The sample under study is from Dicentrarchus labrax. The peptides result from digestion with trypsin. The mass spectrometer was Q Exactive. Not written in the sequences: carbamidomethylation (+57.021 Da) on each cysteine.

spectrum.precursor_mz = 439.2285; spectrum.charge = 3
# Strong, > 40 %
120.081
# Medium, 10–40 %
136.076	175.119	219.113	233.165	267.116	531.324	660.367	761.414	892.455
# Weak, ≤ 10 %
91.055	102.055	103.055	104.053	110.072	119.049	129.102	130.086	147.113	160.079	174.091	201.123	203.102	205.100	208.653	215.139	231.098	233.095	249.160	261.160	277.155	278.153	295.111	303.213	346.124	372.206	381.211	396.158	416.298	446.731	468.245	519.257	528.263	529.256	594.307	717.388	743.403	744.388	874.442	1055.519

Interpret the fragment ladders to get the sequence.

For the precursor at m/z 439.2285 in charge state 3+, the neutral mass is 1314.664 Da.

From a start of water plus a proton (19.018), the y ions read from the C-terminal end:
y1 175.119: +156.101 = R
y2 303.213: +128.094 = K
y3 416.298: +113.085 = L/I
y4 531.324: +115.026 = D
y5 660.367: +129.043 = E
y6 761.414: +101.047 = T
y7 892.455: +131.041 = M
y8 1055.519: +163.064 = Y
Step from the final y ion to the whole peptide (MH+): 260.15 = a gap (could be F + L/I, in either order)

So far the sequence reads [260.15 Da]YMTEDLKR, with masses in place of the unread parts. Any L could be I.

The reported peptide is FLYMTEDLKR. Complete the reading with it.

260.15: FL, 260.152 by calculation
Peptide mass: 1314.664 Da (calculated).

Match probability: 99%
Marked peaks: 102.06 -> immonium E, 104.05 -> immonium M, 120.08 -> immonium F, 136.08 -> immonium Y, 175.12 -> y1, 203.10 -> internal TE-CO, 205.10 -> internal MT-CO, 208.65 -> y3++, 231.10 -> internal TE, 233.10 -> internal MT, 233.17 -> a2, 249.16 -> internal LY-CO, 261.16 -> b2, 267.12 -> internal YM-CO, 277.16 -> internal LY, 295.11 -> internal YM, 303.21 -> y2, 346.12 -> internal TED, 372.21 -> y6-H2O++, 381.21 -> y6++, 396.16 -> internal YMT, 416.30 -> y3, 446.73 -> y7++, 519.26 -> y8-H2O++, 528.26 -> y8++, 531.32 -> y4, 660.37 -> y5, 743.40 -> y6-H2O, 744.39 -> y6-NH3, 761.41 -> y6, 874.44 -> y7-H2O, 892.46 -> y7, 1055.52 -> y8